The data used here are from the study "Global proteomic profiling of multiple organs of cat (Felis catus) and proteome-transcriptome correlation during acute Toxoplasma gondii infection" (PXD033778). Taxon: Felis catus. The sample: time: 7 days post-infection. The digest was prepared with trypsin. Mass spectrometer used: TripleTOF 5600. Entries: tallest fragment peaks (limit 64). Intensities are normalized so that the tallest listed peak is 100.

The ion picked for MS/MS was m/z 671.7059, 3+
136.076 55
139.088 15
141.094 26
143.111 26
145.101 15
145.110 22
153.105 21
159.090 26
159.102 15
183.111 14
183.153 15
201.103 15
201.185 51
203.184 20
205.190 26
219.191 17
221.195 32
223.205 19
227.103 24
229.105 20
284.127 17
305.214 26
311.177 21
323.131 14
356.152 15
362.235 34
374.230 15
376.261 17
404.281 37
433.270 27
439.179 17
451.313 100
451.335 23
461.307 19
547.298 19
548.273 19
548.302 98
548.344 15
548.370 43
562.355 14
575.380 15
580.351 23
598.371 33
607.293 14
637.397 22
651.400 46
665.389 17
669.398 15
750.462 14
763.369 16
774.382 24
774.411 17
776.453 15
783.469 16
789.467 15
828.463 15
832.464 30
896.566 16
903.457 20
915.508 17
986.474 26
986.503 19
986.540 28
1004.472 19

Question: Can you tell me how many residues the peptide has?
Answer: Its length is 13 residues.

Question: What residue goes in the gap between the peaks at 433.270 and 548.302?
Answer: That is a gap of 115.032, so it matches aspartate (D) (residue mass 115.027).

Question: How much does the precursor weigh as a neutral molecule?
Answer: Subtract 1.00728 from the m/z and multiply the result by 3: 2012.096 Da.

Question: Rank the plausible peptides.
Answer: (+304.21)-GADPEETILNAFK(+304.21) [0.99]

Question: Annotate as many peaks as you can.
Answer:
451.313	y(1)
783.469	y(4)
896.566	y(5)
362.235	b(1)
433.270	b(2)
548.302	b(3)
774.382	b(5)
1004.472	b(7)
986.474	b(7)-H2O
305.214	tag ion

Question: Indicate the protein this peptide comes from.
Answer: Myosin light chain 2 (A0ABI7XUC6), residues 117 to 129 (other genes whose proteins hold it: 2).